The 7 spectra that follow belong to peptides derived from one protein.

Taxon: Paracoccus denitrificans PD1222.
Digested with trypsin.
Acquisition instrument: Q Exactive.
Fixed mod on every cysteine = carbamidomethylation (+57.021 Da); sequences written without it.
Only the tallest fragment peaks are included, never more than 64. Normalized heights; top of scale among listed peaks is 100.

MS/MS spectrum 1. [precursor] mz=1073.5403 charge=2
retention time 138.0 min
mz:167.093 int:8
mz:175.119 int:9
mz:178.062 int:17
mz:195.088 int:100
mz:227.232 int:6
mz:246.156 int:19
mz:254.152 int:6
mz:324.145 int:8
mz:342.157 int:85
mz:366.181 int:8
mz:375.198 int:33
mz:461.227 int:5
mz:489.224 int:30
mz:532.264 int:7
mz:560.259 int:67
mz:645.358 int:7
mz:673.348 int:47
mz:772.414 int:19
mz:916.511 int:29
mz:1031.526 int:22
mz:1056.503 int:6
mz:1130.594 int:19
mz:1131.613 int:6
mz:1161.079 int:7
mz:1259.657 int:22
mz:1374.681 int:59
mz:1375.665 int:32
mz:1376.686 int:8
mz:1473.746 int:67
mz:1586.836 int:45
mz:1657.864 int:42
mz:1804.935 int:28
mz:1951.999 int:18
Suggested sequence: GHFFAIVDEVDSILIDEAR
Probability: 99%
Peak annotations: 195.088 b2+, 342.157 b3+, 1473.746 y13+, 560.259 b5+, 1374.681 y12+, 673.348 b6+, 1586.836 y14+, 1657.864 y15+, 375.198 y3+, 489.224 b4+, 916.511 y8+, 1804.935 y16+, 1031.526 y9+, 1259.657 y11+, 246.156 y2+, 772.414 b7+, 1130.594 y10+, 1951.999 y17+, 175.119 y1+, 366.181 internal-FFA, 324.145 b3-H2O+, 167.093 a2+, 532.264 a5+, 461.227 a4+

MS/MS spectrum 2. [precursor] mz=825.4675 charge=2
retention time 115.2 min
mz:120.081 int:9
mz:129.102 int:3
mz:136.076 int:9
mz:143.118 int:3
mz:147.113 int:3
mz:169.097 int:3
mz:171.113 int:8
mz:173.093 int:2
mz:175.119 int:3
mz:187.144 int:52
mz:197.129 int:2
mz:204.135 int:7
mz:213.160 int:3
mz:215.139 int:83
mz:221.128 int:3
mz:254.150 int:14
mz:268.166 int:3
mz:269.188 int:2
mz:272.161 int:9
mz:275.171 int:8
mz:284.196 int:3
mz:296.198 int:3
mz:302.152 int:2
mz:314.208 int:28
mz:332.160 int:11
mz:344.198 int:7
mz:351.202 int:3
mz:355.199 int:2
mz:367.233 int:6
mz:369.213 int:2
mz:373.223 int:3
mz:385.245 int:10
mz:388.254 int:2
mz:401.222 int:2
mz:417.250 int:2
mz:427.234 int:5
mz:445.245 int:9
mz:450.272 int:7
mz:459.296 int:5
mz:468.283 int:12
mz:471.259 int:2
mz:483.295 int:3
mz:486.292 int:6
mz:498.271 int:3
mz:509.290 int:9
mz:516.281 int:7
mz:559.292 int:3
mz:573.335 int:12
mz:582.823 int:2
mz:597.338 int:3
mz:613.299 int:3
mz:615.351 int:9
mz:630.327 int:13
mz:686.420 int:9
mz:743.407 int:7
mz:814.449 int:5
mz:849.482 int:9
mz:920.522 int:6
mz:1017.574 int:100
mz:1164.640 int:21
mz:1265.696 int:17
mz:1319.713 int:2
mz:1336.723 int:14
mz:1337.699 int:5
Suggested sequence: TLVATFPAYLNALAGK
Probability: 99%
Peak annotations: 1017.574 y10+, 215.139 b2+, 187.144 a2+, 314.208 b3+, 1164.640 y11+, 1265.696 y12+, 254.150 internal-VAT-H2O, 1336.723 y13+, 630.327 internal-PAYLNA, 468.283 b5-H2O+, 573.335 y6+, 332.160 internal-PAY, 385.245 b4+, 272.161 internal-VAT, 445.245 internal-PAYL, 686.420 y7+, 509.290 y10++, 615.351 b6-H2O+, 849.482 y8+, 120.081 F immonium, 136.076 Y immonium, 171.113 internal-VA, 275.171 y3+, 204.135 y2+, 367.233 b4-H2O+, 486.292 b5+, 920.522 y9+, 459.296 y5+, 559.292 internal-PAYLN, 143.118 internal-VA-CO, 284.196 internal-LVA, 147.113 y1+, 129.102 y1-H2O+, 213.160 internal-LV, 296.198 b3-H2O+, 169.097 internal-PA, 582.823 y11++, 388.254 y4+, 1319.713 y13-NH3+, 197.129 b2-H2O+, 173.093 internal-AT

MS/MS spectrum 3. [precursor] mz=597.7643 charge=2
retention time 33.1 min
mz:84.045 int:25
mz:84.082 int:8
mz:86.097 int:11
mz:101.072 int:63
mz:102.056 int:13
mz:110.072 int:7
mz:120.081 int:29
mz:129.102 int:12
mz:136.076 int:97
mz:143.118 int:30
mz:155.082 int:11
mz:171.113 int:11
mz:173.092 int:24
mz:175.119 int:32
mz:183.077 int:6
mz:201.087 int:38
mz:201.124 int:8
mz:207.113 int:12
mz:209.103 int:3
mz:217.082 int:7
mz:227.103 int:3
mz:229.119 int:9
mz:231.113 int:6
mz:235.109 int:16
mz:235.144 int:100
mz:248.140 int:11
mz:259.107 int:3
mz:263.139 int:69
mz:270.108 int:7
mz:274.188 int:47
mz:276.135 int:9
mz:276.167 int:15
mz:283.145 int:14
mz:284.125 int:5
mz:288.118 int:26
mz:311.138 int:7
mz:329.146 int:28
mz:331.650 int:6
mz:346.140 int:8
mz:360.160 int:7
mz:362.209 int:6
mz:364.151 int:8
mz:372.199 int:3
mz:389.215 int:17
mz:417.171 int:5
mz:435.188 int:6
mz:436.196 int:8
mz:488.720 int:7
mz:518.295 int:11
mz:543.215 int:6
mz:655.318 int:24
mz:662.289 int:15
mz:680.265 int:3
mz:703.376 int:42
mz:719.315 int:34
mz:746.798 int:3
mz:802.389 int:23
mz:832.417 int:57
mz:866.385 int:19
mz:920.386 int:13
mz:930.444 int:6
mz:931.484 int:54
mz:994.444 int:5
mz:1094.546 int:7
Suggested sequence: AEQFGPENM[Oxidation]R
Probability: 99%
Peak annotations: 101.072 Q immonium, 201.087 b2+, 719.315 y6+, 175.119 y1+, 120.081 F immonium, 329.146 b3+, 84.045 E-H2O immonium, 655.318 y6-CH4SO+, 173.092 a2+, 802.389 y7-CH4SO+, 866.385 y7+, 662.289 y5+, 102.056 E immonium, 436.196 y3+, 360.160 y6++, 488.720 y8-H2O++, 311.138 b3-H2O+, 183.077 b2-H2O+, 930.444 y8-CH4SO+, 331.650 y5++, 284.125 internal-GPE, 994.444 y8+, 372.199 y3-CH4SO+
Looks chimeric with: VYVEGQLETR, charge 2, m/z 597.31; its peaks: 263.139 b2+, 276.167 y2+, 362.209 b3+, 518.295 y4+, 703.376 y6+, 832.417 y7+, 931.484 y8+, 1094.546 y9+

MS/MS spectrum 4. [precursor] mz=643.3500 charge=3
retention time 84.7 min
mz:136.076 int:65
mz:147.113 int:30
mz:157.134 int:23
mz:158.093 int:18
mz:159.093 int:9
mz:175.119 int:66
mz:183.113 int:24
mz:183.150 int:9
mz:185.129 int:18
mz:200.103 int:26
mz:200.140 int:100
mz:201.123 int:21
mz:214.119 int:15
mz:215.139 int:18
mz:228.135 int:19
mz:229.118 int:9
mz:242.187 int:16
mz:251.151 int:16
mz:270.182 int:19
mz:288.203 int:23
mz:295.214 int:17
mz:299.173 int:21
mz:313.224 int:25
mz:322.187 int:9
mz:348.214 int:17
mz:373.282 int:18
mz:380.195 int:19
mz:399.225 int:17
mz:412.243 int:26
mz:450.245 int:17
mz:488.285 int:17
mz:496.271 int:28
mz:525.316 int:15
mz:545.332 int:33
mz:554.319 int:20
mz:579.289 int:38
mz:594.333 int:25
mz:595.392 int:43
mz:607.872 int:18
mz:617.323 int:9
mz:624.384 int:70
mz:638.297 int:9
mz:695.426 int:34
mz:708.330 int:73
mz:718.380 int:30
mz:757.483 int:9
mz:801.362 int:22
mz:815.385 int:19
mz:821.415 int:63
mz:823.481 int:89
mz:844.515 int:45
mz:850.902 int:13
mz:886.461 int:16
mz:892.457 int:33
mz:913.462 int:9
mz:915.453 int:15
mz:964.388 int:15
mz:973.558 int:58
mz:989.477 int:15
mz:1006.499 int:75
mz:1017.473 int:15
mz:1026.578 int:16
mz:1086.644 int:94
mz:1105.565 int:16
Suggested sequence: SARPLVAQVNALEEQFR
Probability: 99%
Peak annotations: 823.481 b8+, 1006.499 y8+, 708.330 y5+, 624.384 b6+, 175.119 y1+, 821.415 y6+, 579.289 y4+, 695.426 b7+, 892.457 y7+, 412.243 b8++, 299.173 internal-VAQ, 554.319 b11++, 158.093 b3++, 348.214 b7++, 450.245 y3+, 1105.565 y9+, 525.316 b5+, 989.477 y8-NH3+, 617.323 y10++, 322.187 y2+
Looks chimeric with: AKLESLVGDLIK, charge 2, m/z 643.39; its peaks: 147.113 y1+, 200.140 b2+, 313.224 b3+, 373.282 y3+, 545.332 y5+, 757.483 y7+, 844.515 y8+, 973.558 y9+, 1086.644 y10+

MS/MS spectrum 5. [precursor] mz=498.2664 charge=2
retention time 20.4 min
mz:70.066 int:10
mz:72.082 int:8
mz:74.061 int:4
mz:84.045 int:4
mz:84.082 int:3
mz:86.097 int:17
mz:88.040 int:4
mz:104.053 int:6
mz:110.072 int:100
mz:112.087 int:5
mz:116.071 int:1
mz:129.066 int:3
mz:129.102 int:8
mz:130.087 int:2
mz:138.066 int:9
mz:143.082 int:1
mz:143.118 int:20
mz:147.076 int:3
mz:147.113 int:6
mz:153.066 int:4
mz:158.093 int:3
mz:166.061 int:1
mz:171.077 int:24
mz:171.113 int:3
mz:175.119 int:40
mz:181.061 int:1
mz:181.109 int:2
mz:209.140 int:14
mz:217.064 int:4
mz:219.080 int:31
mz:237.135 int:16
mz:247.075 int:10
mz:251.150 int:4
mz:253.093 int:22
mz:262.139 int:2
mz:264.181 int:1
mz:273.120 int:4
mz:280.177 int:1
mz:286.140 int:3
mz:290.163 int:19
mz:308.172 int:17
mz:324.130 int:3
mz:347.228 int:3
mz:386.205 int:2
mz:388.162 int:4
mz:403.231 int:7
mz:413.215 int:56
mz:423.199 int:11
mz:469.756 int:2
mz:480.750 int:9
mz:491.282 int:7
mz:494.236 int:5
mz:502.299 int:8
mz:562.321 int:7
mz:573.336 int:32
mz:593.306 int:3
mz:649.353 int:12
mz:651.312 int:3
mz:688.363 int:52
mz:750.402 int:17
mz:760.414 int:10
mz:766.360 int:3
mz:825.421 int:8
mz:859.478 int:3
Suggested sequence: GLHDAVIDR
Probability: 99%
Peak annotations: 110.072 H immonium, 413.215 y7++, 688.363 y6+, 175.119 y1+, 573.336 y5+, 253.093 internal-HD, 143.118 a2+, 290.163 b3-H2O+, 86.097 L/I immonium, 308.172 b3+, 423.199 b4+, 825.421 y7+, 502.299 y4+, 72.082 V immonium, 403.231 y3+, 112.087 R-NH3 immonium, 494.236 b5+, 88.040 D immonium, 273.120 y2-NH3+, 251.150 internal-LH, 158.093 y1-NH3+, 286.140 internal-DAV, 593.306 b6+, 324.130 internal-HDA, 171.113 b2+, 469.756 y8++, 386.205 y3-NH3+, 280.177 a3+
Looks chimeric with: DMTSAGSSLK, charge 2, m/z 498.74; its peaks: 147.113 y1+, 247.075 b2+, 347.228 y3+, 491.282 y5+, 562.321 y6+, 649.353 y7+, 750.402 y8+

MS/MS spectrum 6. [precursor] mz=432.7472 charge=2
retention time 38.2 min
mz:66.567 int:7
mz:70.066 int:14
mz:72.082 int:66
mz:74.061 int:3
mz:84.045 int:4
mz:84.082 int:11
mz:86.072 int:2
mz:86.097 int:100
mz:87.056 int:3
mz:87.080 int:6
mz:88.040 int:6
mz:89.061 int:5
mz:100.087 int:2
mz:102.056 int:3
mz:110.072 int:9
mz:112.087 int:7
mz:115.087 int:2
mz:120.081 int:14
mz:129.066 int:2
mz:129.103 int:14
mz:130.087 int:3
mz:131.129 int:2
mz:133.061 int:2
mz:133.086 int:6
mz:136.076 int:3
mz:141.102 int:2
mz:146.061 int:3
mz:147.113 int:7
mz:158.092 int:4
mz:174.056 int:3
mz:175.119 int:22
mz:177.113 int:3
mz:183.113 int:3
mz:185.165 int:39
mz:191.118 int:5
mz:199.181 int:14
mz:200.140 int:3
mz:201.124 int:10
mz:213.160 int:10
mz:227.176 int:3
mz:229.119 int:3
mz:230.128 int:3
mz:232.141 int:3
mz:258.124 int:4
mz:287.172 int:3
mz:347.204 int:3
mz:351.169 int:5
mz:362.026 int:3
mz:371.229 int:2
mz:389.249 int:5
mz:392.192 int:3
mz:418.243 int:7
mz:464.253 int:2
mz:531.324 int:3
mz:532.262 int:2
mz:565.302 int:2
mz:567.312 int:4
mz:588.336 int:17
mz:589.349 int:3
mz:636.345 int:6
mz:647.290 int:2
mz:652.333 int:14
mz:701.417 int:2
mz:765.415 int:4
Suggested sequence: VLSTLGM[Oxidation]K
Probability: 99%
Peak annotations: 86.097 L/I immonium, 72.082 V immonium, 185.165 a2+, 588.336 y6-CH4SO+, 129.103 y1-H2O+, 652.333 y6+, 84.082 K-NH3 immonium, 213.160 b2+, 201.124 internal-LS, 147.113 y1+, 351.169 y3+, 765.415 y7+, 130.087 y1-NH3+, 74.061 T immonium, 183.113 internal-LS-H2O, 287.172 y3-CH4SO+, 464.253 y4+, 565.302 y5+, 701.417 y7-CH4SO+

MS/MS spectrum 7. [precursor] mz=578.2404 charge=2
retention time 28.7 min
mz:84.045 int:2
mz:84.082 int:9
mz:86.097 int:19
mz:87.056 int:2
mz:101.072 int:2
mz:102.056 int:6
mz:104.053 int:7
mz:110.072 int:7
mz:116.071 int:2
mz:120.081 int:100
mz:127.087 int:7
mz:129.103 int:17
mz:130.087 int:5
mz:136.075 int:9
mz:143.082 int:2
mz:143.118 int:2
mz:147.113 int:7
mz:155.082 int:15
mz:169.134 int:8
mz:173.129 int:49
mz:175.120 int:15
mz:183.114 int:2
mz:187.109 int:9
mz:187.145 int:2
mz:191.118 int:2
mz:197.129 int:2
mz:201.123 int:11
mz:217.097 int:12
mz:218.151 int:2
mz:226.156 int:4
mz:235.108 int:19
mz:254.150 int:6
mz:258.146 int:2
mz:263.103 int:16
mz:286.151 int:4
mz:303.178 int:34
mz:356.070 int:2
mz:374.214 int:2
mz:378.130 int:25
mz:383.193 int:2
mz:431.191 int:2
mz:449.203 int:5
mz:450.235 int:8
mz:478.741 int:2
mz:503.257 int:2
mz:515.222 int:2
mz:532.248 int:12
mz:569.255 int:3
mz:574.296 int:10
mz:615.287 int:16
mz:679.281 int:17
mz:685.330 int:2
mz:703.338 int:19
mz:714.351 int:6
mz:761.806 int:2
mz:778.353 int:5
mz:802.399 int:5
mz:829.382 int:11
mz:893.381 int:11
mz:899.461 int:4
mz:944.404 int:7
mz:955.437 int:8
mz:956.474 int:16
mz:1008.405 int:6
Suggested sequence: FDDVM[Oxidation]NDQR
Probability: 99%
Peak annotations: 120.081 F immonium, 303.178 y2+, 378.130 b3+, 235.108 a2+, 679.281 y5+, 615.287 y5-CH4SO+, 263.103 b2+, 175.120 y1+, 532.248 y4+, 829.382 y7-CH4SO+, 893.381 y7+, 104.053 M immonium, 944.404 y8-CH4SO+, 714.351 y6-CH4SO+, 1008.405 y8+, 778.353 y6+, 286.151 y2-NH3+, 87.056 N immonium, 84.045 Q-NH3 immonium, 515.222 y4-NH3+, 101.072 Q immonium
Looks chimeric with: SLGPVEAEAQR, charge 2, m/z 578.80; its peaks: 201.123 b2+, 258.146 b3+, 374.214 y3+, 503.257 y4+, 574.296 y5+, 703.338 y6+, 899.461 y8+, 956.474 y9+

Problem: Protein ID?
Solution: Protein translocase subunit SecA (secA, A1B592).

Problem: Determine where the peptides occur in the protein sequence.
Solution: SARPLVAQVNALEEQFR (22-38), TLVATFPAYLNALAGK (111-126), GHFFAIVDEVDSILIDEAR (204-222), VLSTLGMK (601-608), FDDVMNDQR (643-651), GLHDAVIDR (700-708), AEQFGPENMR (745-754).

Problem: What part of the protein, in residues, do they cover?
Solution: 10% (88 of 901 residues).